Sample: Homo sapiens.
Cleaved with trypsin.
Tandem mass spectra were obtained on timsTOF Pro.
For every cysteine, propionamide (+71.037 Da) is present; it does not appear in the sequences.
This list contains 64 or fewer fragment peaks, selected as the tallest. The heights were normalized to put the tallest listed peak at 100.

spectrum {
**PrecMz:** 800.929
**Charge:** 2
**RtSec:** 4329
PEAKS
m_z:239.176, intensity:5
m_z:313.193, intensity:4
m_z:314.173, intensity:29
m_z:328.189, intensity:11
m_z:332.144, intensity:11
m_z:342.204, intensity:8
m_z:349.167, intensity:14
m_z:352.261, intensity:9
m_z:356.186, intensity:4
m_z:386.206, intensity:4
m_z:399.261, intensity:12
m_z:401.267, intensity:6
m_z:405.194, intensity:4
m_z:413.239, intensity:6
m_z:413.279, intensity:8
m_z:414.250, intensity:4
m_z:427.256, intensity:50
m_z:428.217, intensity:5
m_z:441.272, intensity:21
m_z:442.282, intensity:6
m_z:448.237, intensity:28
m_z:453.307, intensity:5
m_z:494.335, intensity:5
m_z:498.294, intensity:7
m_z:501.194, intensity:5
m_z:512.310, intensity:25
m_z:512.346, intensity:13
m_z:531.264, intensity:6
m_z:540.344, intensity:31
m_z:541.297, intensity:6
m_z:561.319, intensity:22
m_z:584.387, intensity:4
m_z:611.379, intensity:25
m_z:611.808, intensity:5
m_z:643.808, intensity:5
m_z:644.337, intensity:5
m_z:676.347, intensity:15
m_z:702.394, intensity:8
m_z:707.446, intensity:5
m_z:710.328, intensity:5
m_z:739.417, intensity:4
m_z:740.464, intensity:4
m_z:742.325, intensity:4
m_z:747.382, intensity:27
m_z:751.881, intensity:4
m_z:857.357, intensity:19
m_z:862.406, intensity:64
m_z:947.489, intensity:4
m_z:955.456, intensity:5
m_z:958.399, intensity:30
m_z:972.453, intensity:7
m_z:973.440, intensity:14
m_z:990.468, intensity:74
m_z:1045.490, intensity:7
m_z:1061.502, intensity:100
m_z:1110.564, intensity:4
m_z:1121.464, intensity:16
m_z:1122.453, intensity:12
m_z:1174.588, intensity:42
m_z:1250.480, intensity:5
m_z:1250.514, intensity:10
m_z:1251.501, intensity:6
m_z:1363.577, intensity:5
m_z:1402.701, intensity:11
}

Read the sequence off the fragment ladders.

For the precursor at m/z 800.929 in charge state 2+, the neutral mass is 1599.843 Da.

The y series is read from the C-terminus and starts from water plus a proton (19.018):
y2 349.167: +330.149 = a gap that fits C(+71.04) + R (order open)
y3 448.237: +99.070 = V
y4 561.319: +113.082 = L/I
y5 676.347: +115.028 = D
y6 747.382: +71.035 = A
y7 862.406: +115.024 = D
y8 990.468: +128.062 = Q
y9 1061.502: +71.034 = A
y10 1174.588: +113.086 = L/I
y12 1402.701: +228.113 = a gap that fits D + L/I, or E + V, or M + P (order open)
Difference between MH+ and the last y ion: 198.15 = tentatively V + V

b series from the N-terminal end, starting value H+ (1.007):
b(n) 314.173: +313.166 = residues left unassigned
b(n) 427.256: +113.083 = L/I
b(n) 540.344: +113.088 = L/I
b(n) 611.379: +71.035 = A

b 314.173 plus y 1402.701 differs from the neutral mass plus two protons by 115.02 = D

Together the steps give <198.15>DLLAQDADLV<330.149>, with each open stretch written as its mass. I and L are not distinguished.

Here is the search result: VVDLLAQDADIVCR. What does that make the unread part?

VV weighs 198.137, for the gap of 198.15.
C(pam)R weighs 330.147, for the gap of 330.149.
Total: 1599.829 Da calculated, 1599.843 Da from the precursor.

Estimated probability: 99%
Fragment assignments:
ion	m/z
y9	1061.502
y8	990.468
y7	862.406
b4	427.256
y10	1174.588
b5	540.344
b3	314.173
y3	448.237
y6	747.382
b6	611.379
y4	561.319
VDLL internal	441.272
y5	676.347
y2	349.167
y8-NH3	973.440
a5	512.346
a4	399.261
y12	1402.701
VDL internal	328.189
y2-NH3	332.144
DLL internal	342.204
y8-H2O	972.453
DLLA internal	413.239
y9++	531.264
y11++	644.337
LAQD internal	428.217